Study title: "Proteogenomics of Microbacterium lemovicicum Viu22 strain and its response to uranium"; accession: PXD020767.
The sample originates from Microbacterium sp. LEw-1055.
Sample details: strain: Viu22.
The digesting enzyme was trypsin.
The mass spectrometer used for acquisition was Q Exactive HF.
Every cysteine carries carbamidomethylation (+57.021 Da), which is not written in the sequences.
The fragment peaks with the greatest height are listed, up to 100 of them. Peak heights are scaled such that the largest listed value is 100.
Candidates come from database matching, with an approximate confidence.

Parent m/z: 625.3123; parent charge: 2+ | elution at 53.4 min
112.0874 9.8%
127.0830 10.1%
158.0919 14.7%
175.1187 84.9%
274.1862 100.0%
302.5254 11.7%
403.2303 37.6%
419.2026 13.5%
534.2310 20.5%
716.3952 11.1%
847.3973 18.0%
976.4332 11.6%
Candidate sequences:
#1 RFDDVVDEVR	firm
PTMs: none | Precursor mass error: +0.1 ppm | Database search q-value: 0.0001 | Measured neutral mass: 1248.610 Da | Stretches of unproven order: R1-D3, V5-D7
Labelled peaks:
175.1187 y1+
274.1862 y2+
403.2303 y3+
716.3952 y6+
419.2026 b3+
534.2310 b4+
847.3973 b7+
976.4332 b8+
158.0919 y1-NH3+
112.0874 R-NH3 immonium